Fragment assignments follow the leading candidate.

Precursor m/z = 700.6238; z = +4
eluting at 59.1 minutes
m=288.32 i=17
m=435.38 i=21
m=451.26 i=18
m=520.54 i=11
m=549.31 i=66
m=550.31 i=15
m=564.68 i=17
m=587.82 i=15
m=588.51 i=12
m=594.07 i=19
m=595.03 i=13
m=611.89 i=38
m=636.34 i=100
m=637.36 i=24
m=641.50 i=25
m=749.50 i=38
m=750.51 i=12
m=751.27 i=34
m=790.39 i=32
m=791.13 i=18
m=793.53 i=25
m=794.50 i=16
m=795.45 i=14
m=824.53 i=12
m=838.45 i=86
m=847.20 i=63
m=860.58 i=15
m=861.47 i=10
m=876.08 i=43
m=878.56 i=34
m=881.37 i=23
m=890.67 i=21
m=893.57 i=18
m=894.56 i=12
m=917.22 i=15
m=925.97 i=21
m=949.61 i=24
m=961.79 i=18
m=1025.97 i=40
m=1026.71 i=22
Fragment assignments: y2 +LR (288.32); y3 +F (435.38); y4 +N (549.31); y5 +S (636.34); y6 +L (749.50); y7 +E (878.56); y8 +A (949.61); b9++ (790.39); b10++ +I (847.20); b11++ +S (890.67); b12++ +A (925.97); b13++ +A (961.79); b14++ +E (1025.97); y7-H2O (860.58); b12-H2O++ (917.22); y4 isotope (550.31); y5 isotope (637.36); y6 isotope (750.51)
Best hit: [iTRAQ8plex]-K[iTRAQ8plex]YDADSSGFISAAELSNFLR
Chance of being right: 0.99
Precursor error: -1.4 ppm; Share of listed intensity explained: 54%; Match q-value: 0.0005; From protein: Secretagogin (Scgn, Q6R556); Residues: 116-135; Observed mass: 2798.466 Da; Residues the ladder does not order: K1-F9, L19-R20

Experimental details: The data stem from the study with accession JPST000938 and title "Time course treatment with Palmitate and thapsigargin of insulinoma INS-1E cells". This sample is of Rattus rattus origin. The sample: material: INS-1E insulinoma cells; strain: INS-1E. Digest: trypsin. Run on LTQ Orbitrap Velos, fragmented with CID. The fragment scans are low resolution (about ±0.5 m/z).